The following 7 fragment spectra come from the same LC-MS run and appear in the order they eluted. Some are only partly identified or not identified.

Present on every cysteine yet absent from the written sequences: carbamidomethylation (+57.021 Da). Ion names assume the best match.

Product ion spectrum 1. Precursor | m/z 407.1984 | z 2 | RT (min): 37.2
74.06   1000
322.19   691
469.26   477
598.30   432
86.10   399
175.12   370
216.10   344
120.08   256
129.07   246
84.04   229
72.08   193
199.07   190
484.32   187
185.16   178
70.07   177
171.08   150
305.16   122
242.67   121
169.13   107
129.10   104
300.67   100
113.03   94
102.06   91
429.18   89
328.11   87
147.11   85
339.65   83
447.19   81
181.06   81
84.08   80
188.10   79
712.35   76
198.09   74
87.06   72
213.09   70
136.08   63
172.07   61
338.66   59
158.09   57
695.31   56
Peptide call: unidentified
Precursor neutral mass: 812.382 Da

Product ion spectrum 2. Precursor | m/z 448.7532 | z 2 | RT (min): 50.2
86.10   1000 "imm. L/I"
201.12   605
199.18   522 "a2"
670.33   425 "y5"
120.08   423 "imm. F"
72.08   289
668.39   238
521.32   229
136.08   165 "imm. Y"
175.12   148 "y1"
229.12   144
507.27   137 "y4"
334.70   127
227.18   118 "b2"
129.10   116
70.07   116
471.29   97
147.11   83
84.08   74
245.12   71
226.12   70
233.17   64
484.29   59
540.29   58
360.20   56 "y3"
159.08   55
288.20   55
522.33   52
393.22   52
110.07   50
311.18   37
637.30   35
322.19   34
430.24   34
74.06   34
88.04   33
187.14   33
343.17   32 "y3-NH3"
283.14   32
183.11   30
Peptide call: LIYFNAR
Assignment confidence: toss-up
Precursor neutral mass: 895.492 Da

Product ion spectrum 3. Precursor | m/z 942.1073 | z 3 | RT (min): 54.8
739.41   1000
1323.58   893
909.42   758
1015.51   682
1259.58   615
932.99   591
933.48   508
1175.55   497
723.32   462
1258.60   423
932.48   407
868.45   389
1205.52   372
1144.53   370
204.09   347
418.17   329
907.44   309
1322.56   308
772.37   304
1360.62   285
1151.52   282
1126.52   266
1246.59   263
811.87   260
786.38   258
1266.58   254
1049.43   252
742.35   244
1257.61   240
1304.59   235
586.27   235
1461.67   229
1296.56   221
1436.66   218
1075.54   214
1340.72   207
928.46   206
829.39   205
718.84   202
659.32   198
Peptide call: not identified
Precursor neutral mass: 2823.300 Da

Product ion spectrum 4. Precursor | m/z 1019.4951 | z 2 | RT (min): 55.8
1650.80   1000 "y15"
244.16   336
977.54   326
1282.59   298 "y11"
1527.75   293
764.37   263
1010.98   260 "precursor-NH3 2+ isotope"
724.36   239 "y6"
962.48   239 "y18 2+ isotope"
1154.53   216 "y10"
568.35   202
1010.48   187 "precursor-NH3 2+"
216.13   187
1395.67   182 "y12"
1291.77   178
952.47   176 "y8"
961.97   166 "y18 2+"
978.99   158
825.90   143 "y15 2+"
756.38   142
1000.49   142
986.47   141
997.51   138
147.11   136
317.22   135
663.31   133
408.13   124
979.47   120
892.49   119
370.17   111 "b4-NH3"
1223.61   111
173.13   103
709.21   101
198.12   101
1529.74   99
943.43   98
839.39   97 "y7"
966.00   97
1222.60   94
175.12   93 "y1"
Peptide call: NGSKPSAIQSDIDEGLYSR via the M+1 peak
Assignment confidence: very likely
Chemical formula: C85H137N25O33
Share of listed intensity explained: 46%
Precursor neutral mass: 2036.976 Da (M+1 peak)
Residues the ladder does not order: G2-K4, P5-A7, S10-D11, E14-S18

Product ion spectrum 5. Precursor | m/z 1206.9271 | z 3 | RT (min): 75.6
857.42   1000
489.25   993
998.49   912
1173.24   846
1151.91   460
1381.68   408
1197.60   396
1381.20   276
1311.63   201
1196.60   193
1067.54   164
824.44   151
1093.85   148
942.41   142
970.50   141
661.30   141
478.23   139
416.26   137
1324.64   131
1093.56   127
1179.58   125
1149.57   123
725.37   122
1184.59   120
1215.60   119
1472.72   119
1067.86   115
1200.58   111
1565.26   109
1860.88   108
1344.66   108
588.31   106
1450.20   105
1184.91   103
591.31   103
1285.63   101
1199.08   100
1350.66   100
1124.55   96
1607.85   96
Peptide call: no peptide assigned
Precursor neutral mass: 3617.759 Da

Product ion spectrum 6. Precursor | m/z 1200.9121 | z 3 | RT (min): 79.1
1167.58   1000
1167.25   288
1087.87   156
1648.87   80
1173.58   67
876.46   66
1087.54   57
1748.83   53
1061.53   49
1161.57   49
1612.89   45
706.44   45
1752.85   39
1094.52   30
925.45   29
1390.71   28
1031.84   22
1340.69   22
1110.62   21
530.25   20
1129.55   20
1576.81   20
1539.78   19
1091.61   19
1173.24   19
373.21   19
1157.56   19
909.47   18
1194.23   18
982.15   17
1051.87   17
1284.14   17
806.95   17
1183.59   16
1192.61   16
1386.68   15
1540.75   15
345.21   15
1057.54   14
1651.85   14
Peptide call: no confident match
Precursor neutral mass: 3599.714 Da

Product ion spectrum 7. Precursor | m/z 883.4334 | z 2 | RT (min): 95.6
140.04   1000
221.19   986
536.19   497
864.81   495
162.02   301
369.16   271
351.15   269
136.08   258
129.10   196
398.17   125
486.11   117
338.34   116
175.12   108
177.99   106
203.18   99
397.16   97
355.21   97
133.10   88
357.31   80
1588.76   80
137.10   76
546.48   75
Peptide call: no confident match
Precursor neutral mass: 1764.852 Da

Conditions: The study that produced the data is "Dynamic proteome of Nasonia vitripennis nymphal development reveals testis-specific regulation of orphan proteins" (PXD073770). organism=Nasonia vitripennis. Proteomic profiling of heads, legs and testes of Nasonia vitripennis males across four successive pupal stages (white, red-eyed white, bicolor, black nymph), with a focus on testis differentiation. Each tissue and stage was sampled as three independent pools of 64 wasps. Enzyme used for proteolysis: trypsin. Data acquired on Q Exactive HF.